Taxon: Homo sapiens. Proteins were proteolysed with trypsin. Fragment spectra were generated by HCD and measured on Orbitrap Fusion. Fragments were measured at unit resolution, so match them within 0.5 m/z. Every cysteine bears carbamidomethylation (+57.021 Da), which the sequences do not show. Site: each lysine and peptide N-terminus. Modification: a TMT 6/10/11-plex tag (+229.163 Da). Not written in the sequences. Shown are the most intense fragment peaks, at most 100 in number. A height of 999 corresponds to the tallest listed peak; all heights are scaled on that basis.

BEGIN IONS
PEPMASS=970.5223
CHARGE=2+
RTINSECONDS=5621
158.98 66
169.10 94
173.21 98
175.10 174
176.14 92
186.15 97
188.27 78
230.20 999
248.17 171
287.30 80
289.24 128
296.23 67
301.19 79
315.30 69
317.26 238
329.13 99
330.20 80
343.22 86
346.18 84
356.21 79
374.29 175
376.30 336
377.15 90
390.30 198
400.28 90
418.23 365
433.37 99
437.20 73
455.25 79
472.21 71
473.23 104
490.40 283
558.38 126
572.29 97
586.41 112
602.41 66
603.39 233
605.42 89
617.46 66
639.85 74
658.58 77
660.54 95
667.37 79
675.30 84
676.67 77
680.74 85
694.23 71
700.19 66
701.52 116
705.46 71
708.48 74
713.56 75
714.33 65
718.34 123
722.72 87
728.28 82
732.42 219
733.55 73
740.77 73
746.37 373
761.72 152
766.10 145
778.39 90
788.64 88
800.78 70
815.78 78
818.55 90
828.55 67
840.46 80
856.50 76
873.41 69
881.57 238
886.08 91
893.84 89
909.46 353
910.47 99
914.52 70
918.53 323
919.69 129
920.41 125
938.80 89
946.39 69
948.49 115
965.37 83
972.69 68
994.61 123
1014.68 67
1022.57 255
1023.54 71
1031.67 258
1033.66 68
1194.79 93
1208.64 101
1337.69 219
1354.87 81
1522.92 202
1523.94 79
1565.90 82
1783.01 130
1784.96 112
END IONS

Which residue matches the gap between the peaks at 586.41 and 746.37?
A difference of 159.96 is observed; it matches cysteine (C) with carbamidomethylation, residue mass 160.03.

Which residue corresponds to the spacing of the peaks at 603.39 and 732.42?
The observed gap, 129.03, agrees with the residue mass of glutamate (E), 129.04.

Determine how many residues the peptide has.
12 amino acid residues.

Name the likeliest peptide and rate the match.
STPACYLWELNK
ID confidence: 99%

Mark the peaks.
158.98 = imm W | 289.24 = a1 | 317.26 = b1 | 376.30 = y1 | 377.15 = y1 isotope | 390.30 = a2 | 400.28 = b2-H2O | 418.23 = b2 | 473.23 = y2-NH3 | 490.40 = y2 | 558.38 = a4 | 586.41 = b4 | 603.39 = y3 | 713.56 = y9++ | 718.34 = a5 | 732.42 = y4 | 733.55 = y4 isotope | 746.37 = b5 | 909.46 = b6 | 910.47 = b6 isotope | 918.53 = y5 | 919.69 = y5 isotope | 1014.68 = y6-NH3 | 1022.57 = b7 | 1023.54 = b7 isotope | 1031.67 = y6 | 1194.79 = y7 | 1208.64 = b8 | 1337.69 = b9 | 1354.87 = y8 | 1522.92 = y10 | 1523.94 = y10 isotope